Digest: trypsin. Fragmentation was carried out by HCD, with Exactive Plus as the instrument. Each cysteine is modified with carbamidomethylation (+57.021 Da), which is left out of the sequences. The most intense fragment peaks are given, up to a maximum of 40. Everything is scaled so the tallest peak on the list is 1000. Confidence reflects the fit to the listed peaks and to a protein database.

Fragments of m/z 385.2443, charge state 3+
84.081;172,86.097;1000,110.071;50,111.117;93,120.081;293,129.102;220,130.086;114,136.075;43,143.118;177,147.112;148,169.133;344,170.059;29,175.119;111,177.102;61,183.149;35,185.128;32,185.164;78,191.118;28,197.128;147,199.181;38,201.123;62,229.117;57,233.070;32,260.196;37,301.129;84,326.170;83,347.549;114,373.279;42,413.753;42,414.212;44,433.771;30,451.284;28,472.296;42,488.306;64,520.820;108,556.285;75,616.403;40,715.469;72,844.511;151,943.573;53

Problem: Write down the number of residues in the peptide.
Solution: It has 10 residues.

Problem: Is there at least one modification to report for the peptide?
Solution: No modifications to list.

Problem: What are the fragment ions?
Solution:
m/z 84.08: imm(K-17)
m/z 86.10: imm(L/I)
m/z 129.10: y1-18
m/z 130.09: y1-17
m/z 147.11: y1
m/z 169.13: internal PV-28
m/z 183.15: a2
m/z 197.13: internal PV
m/z 201.12: internal VE-28
m/z 229.12: internal VE
m/z 260.20: y2
m/z 326.17: internal PVE
m/z 347.55: y9^3
m/z 373.28: y3
m/z 413.75: y7-18^2
m/z 472.30: y8^2
m/z 488.31: y4
m/z 520.82: y9^2
m/z 616.40: y5
m/z 715.47: y6
m/z 844.51: y7
m/z 943.57: y8

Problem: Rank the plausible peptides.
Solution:
#1 LPVEVKDLLK (prob. 99%)